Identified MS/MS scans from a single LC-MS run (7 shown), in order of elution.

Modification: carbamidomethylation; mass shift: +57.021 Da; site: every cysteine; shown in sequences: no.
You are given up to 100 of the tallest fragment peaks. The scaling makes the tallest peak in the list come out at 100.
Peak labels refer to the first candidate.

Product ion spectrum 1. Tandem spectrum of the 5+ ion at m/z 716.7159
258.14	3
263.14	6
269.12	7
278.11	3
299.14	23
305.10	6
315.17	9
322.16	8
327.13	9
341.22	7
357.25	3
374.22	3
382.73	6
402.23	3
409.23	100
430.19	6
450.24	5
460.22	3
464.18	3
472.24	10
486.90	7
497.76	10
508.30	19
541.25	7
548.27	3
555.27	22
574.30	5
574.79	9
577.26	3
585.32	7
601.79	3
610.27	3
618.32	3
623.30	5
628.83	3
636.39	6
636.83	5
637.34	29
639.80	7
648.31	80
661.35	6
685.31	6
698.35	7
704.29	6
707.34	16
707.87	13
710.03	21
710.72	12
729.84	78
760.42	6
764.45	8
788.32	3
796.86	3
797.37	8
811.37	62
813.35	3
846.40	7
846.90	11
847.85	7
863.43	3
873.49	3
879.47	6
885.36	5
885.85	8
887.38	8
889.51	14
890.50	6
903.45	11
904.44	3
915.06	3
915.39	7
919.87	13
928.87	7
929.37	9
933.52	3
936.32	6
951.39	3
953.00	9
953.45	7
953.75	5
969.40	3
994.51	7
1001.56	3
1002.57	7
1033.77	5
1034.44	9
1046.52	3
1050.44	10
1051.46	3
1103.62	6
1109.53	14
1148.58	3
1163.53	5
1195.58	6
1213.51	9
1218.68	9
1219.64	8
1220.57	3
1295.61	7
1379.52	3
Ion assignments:
  258.14 b(3)
  263.14 int. VY
  278.11 int. YN
  299.14 int. YY-CO
  315.17 b(4)
  327.13 int. YY
  374.22 y(6)-NH3(2+)
  382.73 y(6)(2+)
  409.23 y(3)
  460.22 b(5)-H2O
  464.18 int. GYNE
  486.90 y(11)(3+)
  497.76 y(8)(2+)
  508.30 y(4)
  541.25 y(12)(3+)
  555.27 y(9)(2+)
  636.39 y(5)
  639.80 y(10)-NH3(2+)
  648.31 y(10)(2+)
  704.29 b(7)-NH3
  729.84 y(11)(2+)
  764.45 y(6)
  811.37 y(12)(2+)
  879.47 y(7)
  885.36 b(16)(2+)
  885.85 b(16)(2+) isotope
  915.06 y(22)(3+)
  915.39 y(22)(3+) isotope
  919.87 b(17)-H2O(2+)
  928.87 b(17)(2+)
  929.37 b(17)(2+) isotope
  969.40 b(18)-H2O(2+)
  994.51 y(8)
  1033.77 y(25)(3+)
  1109.53 y(9)
  1295.61 y(10)
Peptide: GSLGYNEICEHYSGSDSVYYWDDDQKVPHR as its M+3 isotope - 95%
Formula: C156H218N42O54S
Theoretical neutral mass: 3575.5324 Da
Protein: chitinase (PSYICH_LOCUS11737, A0A9P0CX17)
Species: Psylliodes chrysocephalus

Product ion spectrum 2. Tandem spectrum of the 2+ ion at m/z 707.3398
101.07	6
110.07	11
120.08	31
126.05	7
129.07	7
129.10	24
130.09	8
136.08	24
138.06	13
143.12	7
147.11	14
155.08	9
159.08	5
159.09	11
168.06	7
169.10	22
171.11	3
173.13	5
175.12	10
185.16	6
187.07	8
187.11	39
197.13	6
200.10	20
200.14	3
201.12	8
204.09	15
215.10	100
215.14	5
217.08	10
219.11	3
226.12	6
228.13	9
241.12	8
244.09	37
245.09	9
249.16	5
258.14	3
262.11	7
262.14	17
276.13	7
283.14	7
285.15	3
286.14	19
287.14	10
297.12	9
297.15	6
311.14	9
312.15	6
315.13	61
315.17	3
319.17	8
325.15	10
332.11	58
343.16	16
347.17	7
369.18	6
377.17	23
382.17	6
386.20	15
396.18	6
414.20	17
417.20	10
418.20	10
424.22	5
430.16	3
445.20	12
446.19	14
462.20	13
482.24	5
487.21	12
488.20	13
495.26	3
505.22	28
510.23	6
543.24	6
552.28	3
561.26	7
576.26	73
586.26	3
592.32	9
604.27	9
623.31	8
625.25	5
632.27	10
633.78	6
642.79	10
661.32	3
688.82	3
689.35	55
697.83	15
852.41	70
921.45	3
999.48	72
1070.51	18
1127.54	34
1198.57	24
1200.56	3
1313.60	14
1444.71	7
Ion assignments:
  101.07 Imm-Q
  120.08 Imm-F
  129.07 int. AG
  129.10 y(1)-H2O
  130.09 y(1)-NH3
  136.08 Imm-Y
  147.11 y(1)
  159.08 int. DA-CO
  187.07 int. DA
  187.11 a(2)
  200.10 int. AQ
  215.10 b(2)
  219.11 int. AF
  244.09 int. QD
  258.14 a(3)
  276.13 int. GAF
  283.14 int. FY-CO
  286.14 b(3)
  311.14 int. FY
  315.13 int. AQD
  325.15 b(4)-H2O
  343.16 b(4)
  347.17 int. AGAF
  377.17 y(3)
  386.20 a(5)
  396.18 b(5)-H2O
  414.20 b(5)
  424.22 int. FYL
  430.16 int. AQDD
  487.21 y(4)-H2O
  488.20 y(4)-NH3
  495.26 int. AFYL
  505.22 y(4)
  576.26 y(5)
  689.35 y(6)
  697.83 parent-H2O(2+)
  852.41 y(7)
  999.48 y(8)
  1070.51 y(9)
  1127.54 y(10)
  1198.57 y(11)
  1313.60 y(12)
Peptide: VDAGAFYLAQDDK as its M+1 isotope - 99%
Formula: C63H93N15O22
Theoretical neutral mass: 1411.6620 Da

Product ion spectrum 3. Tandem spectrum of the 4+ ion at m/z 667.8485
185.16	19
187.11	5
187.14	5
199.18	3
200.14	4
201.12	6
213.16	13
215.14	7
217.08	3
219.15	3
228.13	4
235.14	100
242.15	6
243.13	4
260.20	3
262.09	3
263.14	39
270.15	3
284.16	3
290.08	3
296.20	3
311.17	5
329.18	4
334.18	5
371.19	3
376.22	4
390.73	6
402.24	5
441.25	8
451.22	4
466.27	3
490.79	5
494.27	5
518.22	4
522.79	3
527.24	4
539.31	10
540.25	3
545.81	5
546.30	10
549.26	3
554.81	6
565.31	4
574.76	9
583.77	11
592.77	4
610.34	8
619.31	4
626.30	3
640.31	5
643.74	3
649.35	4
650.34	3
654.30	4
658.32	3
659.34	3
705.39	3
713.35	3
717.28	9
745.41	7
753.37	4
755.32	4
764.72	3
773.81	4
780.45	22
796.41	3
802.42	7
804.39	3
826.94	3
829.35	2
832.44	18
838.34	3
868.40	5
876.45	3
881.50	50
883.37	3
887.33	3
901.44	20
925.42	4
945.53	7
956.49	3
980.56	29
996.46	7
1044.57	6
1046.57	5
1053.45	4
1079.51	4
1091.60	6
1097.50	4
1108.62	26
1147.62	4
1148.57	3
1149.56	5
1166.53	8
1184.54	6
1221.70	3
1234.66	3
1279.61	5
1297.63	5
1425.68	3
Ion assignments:
  185.16 int. VL-CO
  187.14 int. LT-CO
  200.14 int. QV-CO
  201.12 int. SI
  213.16 int. VL
  215.14 int. LT
  228.13 int. QV
  235.14 a(2)
  242.15 int. IQ
  263.14 b(2)
  311.17 int. SIQ-H2O
  329.18 int. SIQ
  334.18 y(6)(2+)
  376.22 b(3)
  390.73 y(7)(2+)
  402.24 y(3)
  441.25 y(8)(2+)
  490.79 y(9)(2+)
  539.31 y(4)
  545.81 y(10)-H2O(2+)
  546.30 y(10)-NH3(2+)
  554.81 y(10)(2+)
  610.34 y(5)
  650.34 y(6)-NH3
  705.39 y(13)(2+)
  764.72 y(22)(3+)
  780.45 y(7)
  802.42 y(23)(3+)
  826.94 y(16)(2+)
  881.50 y(8)
  956.49 y(18)(2+)
  980.56 y(9)
  1091.60 y(10)-NH3
  1108.62 y(10)
  1221.70 y(11)
Peptide: YVLTAAHCVDGATSIQVTLGAHNLR as its M+1 isotope - 99%
Formula: C115H187N35O36S
Theoretical neutral mass: 2666.3599 Da
Protein: Peptidase S1 domain-containing protein (PSYICH_LOCUS14837, A0A9P0D4B7)
Species: Psylliodes chrysocephalus

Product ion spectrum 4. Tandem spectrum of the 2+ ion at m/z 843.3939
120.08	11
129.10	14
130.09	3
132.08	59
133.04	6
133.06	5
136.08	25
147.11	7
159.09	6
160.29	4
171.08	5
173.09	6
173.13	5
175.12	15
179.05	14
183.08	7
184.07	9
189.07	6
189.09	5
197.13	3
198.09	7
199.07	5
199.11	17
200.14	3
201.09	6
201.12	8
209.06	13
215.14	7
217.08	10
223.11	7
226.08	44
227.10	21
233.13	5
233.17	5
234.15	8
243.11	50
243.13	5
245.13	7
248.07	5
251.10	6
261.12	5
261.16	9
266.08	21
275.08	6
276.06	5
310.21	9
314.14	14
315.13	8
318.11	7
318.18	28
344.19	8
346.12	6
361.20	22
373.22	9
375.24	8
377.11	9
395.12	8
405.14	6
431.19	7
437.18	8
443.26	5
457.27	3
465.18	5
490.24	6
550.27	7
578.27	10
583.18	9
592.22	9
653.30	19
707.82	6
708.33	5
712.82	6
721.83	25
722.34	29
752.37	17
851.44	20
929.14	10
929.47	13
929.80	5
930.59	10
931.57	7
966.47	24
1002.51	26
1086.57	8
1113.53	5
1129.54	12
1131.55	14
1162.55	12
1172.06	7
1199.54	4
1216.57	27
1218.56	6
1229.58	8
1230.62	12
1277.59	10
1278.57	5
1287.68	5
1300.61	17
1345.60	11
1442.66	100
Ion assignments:
  136.08 Imm-Y
  159.09 Imm-W
  175.12 y(1)
  226.08 b(2)-NH3
  243.11 b(2)
  314.14 int. PES
  361.20 y(2)
  490.24 y(3)
  592.22 int. PESYD
  653.30 y(4)
  712.82 y(11)-H2O(2+)
  721.83 y(11)(2+)
  722.34 y(11)(2+) isotope
  752.37 y(5)
  851.44 y(6)
  966.47 y(7)
  1129.54 y(8)
  1199.54 y(9)-NH3
  1216.57 y(9)
  1345.60 y(10)
  1442.66 y(11)
Peptide: NQPESYDVVYEWR as its M+1 isotope - 90%
Formula: C76H105N19O25
Theoretical neutral mass: 1683.7529 Da
Protein: alpha-glucosidase (PSYICH_LOCUS1132, A0A9P0G5P4)
Species: Psylliodes chrysocephalus

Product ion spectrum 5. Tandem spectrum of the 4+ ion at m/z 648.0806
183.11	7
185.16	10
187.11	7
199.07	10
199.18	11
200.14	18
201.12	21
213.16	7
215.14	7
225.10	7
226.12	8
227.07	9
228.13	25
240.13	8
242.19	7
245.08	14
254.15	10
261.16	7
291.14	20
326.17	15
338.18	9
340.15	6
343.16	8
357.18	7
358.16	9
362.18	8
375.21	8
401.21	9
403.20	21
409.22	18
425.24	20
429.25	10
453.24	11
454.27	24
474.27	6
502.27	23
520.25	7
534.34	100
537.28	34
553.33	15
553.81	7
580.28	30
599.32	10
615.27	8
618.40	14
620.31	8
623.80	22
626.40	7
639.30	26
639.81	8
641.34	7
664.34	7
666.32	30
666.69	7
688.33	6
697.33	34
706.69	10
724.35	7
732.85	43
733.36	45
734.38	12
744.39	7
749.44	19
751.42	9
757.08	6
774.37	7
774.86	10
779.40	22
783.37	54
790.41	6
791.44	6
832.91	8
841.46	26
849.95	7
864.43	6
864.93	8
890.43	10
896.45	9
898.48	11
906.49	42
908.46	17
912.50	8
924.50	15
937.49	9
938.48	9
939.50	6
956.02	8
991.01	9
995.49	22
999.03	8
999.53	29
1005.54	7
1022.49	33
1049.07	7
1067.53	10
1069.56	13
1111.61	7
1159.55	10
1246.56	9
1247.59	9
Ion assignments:
  183.11 int. VT-H2O
  201.12 int. VT
  225.10 int. SH
  227.07 b(2)-H2O
  242.19 int. IK
  245.08 b(2)
  326.17 int. PLD
  338.18 y(2)
  340.15 b(3)-H2O
  357.18 int. NEL
  358.16 b(3)
  409.22 y(3)
  425.24 int. PLDV
  453.24 b(4)-H2O
  454.27 int. KPLD
  520.25 y(4)-NH3
  537.28 y(4)
  553.81 b(10)-H2O(2+)
  580.28 y(9)(2+)
  623.80 y(10)(2+)
  666.32 y(5)
  688.33 y(11)-H2O(2+)
  697.33 y(11)(2+)
  706.69 y(18)(3+)
  732.85 y(12)(2+)
  733.36 y(12)(2+) isotope
  744.39 y(19)(3+)
  774.37 y(13)-H2O(2+)
  774.86 y(13)-NH3(2+)
  779.40 y(6)
  783.37 y(13)(2+)
  832.91 y(14)(2+)
  890.43 y(15)(2+)
  896.45 b(16)-H2O(2+)
  906.49 b(8)-H2O
  924.50 b(8)
  995.49 y(17)(2+)
  1022.49 y(8)
  1159.55 y(9)
Peptide: EDLIKPLDVTAFSHNELEQAYR as its M+1 isotope - 99%
Formula: C115H178N30O38
Theoretical neutral mass: 2587.2918 Da
Protein: Uncharacterized protein (PSYICH_LOCUS4384, A0A9P0CR35)
Species: Psylliodes chrysocephalus

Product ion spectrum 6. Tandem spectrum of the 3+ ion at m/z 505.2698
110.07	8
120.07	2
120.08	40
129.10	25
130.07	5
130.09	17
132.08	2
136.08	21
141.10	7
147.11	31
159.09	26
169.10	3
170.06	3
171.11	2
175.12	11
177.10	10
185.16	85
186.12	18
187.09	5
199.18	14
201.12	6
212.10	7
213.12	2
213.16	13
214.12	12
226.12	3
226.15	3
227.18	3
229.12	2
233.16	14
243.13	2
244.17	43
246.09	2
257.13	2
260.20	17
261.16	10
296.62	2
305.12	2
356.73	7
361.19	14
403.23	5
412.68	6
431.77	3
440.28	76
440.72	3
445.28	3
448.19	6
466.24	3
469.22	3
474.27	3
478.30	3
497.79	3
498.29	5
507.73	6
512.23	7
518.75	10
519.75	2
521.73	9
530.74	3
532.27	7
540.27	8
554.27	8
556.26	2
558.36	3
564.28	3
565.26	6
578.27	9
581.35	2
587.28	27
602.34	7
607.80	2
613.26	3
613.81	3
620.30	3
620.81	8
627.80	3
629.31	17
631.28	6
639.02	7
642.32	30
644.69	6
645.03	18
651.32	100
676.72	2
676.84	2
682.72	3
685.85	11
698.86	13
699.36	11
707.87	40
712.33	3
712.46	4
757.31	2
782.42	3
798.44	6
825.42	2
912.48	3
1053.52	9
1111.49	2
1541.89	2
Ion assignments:
  120.08 Imm-F
  129.10 y(1)-H2O
  130.09 y(1)-NH3
  147.11 y(1)
  185.16 a(2)
  213.16 b(2)
  260.20 y(2)
  478.30 y(4)
  607.80 y(11)(2+)
  631.28 y(5)
  642.32 y(12)-H2O(2+)
  651.32 y(12)(2+)
  698.86 y(13)-H2O(2+)
  699.36 y(13)-NH3(2+)
  707.87 y(13)(2+)
  825.42 y(7)-H2O
Peptide: VISGNTVVIDAFIK with a calcium ion in place of two protons (+37.947 Da) (unlocalised) - 90%
Protein: Apolipophorin (PSYICH_LOCUS3168, A0A9P0CET2)
Species: Psylliodes chrysocephalus

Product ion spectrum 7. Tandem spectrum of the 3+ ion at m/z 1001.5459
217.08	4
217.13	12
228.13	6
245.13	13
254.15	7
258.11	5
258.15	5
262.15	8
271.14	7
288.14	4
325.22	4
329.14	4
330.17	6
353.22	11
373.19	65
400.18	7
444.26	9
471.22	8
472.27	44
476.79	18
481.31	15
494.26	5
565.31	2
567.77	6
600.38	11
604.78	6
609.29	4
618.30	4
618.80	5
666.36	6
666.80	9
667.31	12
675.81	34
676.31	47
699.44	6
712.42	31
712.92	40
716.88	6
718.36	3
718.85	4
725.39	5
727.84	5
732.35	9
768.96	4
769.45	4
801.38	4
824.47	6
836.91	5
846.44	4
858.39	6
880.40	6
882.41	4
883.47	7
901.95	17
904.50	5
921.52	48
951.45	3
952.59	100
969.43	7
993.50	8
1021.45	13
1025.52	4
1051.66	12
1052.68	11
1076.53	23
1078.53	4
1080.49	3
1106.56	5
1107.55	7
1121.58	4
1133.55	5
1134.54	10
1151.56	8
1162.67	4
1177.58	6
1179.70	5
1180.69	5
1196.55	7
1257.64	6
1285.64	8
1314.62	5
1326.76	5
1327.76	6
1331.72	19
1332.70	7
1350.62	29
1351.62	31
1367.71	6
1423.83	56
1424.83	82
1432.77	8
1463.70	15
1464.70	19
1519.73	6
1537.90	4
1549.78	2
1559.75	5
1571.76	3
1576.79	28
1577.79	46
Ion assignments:
  254.15 int. VPG
  258.15 y(2)-H2O
  271.14 b(3)
  325.22 int. VKP
  329.14 int. AQE
  330.17 int. LTD
  353.22 int. VPGV
  373.19 int. PFQ
  400.18 b(4)
  471.22 b(5)
  476.79 y(9)(2+)
  481.31 int. PGVVK
  567.77 b(11)(2+)
  600.38 y(5)
  609.29 b(12)-H2O(2+)
  618.30 b(12)(2+)
  666.80 b(13)-H2O(2+)
  667.31 b(13)-NH3(2+)
  675.81 b(13)(2+)
  676.31 b(13)(2+) isotope
  699.44 y(6)
  712.42 y(13)(2+)
  712.92 y(13)(2+) isotope
  732.35 b(14)(2+)
  768.96 y(14)(2+)
  801.38 b(8)
  858.39 b(9)
  901.95 b(17)-H2O(2+)
  952.59 y(9)
  1021.45 b(10)
  1051.66 y(10)
  1134.54 b(11)
  1162.67 y(11)-NH3
  1179.70 y(11)
  1326.76 y(12)
  1327.76 y(12) isotope
  1350.62 b(13)
  1351.62 b(13) isotope
  1423.83 y(13)
  1424.83 y(13) isotope
  1463.70 b(14)
  1464.70 b(14) isotope
  1559.75 b(15)-NH3
  1576.79 b(15)
  1577.79 b(15) isotope
Peptide: AAQEASDKGYLTDIIPFQVPGVVKPVEK as its M+3 isotope - 98%
Formula: C137H219N33O42
Theoretical neutral mass: 2998.6015 Da
Protein: acetyl-CoA C-acyltransferase (PSYICH_LOCUS14316, A0A9P0DD85)
Species: Psylliodes chrysocephalus

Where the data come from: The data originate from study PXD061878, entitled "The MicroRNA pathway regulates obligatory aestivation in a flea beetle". The sample analysed here came from Psylliodes chrysocephalus. Recorded for this sample: material: whole body, adult females (pool of 4). The sample was digested using trypsin. Spectra were acquired by HCD fragmentation; the instrument was Q Exactive.